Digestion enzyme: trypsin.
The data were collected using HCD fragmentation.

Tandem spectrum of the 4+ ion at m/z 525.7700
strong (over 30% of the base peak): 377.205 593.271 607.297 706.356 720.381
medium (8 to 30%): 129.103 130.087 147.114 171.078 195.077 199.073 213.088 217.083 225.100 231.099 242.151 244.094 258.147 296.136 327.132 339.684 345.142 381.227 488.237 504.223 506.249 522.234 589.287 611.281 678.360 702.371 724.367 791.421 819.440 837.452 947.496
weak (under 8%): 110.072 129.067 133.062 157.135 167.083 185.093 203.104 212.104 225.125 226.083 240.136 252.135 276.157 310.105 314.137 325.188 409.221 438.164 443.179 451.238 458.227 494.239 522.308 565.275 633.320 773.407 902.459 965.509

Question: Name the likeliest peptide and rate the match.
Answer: ESVSHAILQTDQALTETEK (almost certain, 99%)

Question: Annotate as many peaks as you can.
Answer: Imm-H = 110.072, y1-H2O = 129.103, y1-NH3 = 130.087, y1 = 147.114, b2-H2O = 199.073, int(TE-CO) = 203.104, int(TE-H2O) = 213.088, b2 = 217.083, int(SH) = 225.100, int(TE) = 231.099, int(LQ) = 242.151, int(DQ) = 244.094, y2-H2O = 258.147, y2 = 276.157, int(SHA) = 296.136, int(QTD-H2O) = 327.132, int(QTD) = 345.142, y3 = 377.205, int(SHAI) = 409.221, y8-H2O++ = 451.238, int(LQTD) = 458.227, y4-H2O = 488.237, y4 = 506.249, b5-H2O = 522.234, y5-H2O = 589.287, b6-H2O = 593.271, y5 = 607.297, b6 = 611.281, y6-H2O = 702.371, b7-H2O = 706.356, y6 = 720.381, b7 = 724.367, y7-H2O = 773.407, y7 = 791.421, b8-H2O = 819.440, b8 = 837.452, y8-NH3 = 902.459, b9-H2O = 947.496, b9 = 965.509

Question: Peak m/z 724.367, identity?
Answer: Ion: b7. m/z: 724.367. Corresponds to the first 7 residues (ESVSHAI), charge 1+.

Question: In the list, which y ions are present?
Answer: y1, y2, y3, y4, y5, y6 and y7.

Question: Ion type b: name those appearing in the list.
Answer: b2, b6, b7, b8 and b9.

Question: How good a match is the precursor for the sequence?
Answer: theoretical_mz=525.7668; error=+6.0 ppm.